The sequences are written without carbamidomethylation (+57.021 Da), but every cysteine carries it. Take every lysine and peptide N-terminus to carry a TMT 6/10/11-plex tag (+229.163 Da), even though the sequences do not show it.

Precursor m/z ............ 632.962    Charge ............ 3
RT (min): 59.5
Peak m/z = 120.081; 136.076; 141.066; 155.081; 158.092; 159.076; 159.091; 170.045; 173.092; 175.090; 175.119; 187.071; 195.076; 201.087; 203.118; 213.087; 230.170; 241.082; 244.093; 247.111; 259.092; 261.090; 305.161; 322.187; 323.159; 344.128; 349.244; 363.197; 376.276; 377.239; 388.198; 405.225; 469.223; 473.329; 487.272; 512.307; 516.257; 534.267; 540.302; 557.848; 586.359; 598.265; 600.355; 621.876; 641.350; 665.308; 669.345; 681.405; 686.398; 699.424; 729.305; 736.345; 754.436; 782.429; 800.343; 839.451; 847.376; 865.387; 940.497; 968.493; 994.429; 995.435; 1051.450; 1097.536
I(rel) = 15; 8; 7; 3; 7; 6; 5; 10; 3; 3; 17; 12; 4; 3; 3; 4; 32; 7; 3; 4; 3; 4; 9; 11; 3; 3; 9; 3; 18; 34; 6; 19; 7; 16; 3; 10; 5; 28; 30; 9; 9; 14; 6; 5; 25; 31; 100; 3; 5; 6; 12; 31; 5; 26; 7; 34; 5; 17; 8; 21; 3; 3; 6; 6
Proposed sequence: FYELGEEAMEM[+15.9949]FR
How sure: confident
Calculated mass: 1895.8637 Da | Matched intensity: 80% | Bond coverage: 12 of 12 | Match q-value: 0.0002 | Protein: Potassium voltage-gated channel subfamily A member 2 (Kcna2, P63142) | Location: 115-127
Assigned peaks: 175.119 -> y(1), 322.187 -> y(2), 469.223 -> y(3), 598.265 -> y(4), 729.305 -> y(5), 800.343 -> y(6), 377.239 -> b(1), 540.302 -> b(2), 669.345 -> b(3), 782.429 -> b(4), 839.451 -> b(5), 968.493 -> b(6), 1097.536 -> b(7), 158.092 -> y(1)-NH3, 305.161 -> y(2)-NH3, 405.225 -> y(3)-CH4SO, 534.267 -> y(4)-CH4SO, 665.308 -> y(5)-CH4SO, 736.345 -> y(6)-CH4SO, 865.387 -> y(7)-CH4SO, 994.429 -> y(8)-CH4SO, 1051.450 -> y(9)-CH4SO, 349.244 -> a(1), 512.307 -> a(2), 641.350 -> a(3), 754.436 -> a(4), 940.497 -> a(6), 159.076 -> internal GE-CO, 173.092 -> internal EA-CO, 187.071 -> internal GE, 201.087 -> internal EA, 241.082 -> internal EE-H2O, 259.092 -> internal EE, 261.090 -> internal ME, 120.081 -> immonium F, 136.076 -> immonium Y, 230.170 -> cleaved tag, 995.435 -> y(8)-CH4SO M+1

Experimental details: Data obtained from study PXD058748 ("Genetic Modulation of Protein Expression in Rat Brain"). In terms of species, the sample is from Rattus norvegicus. Sample details: material: whole brain. The proteins were cleaved with trypsin. Acquired on Orbitrap Fusion with HCD.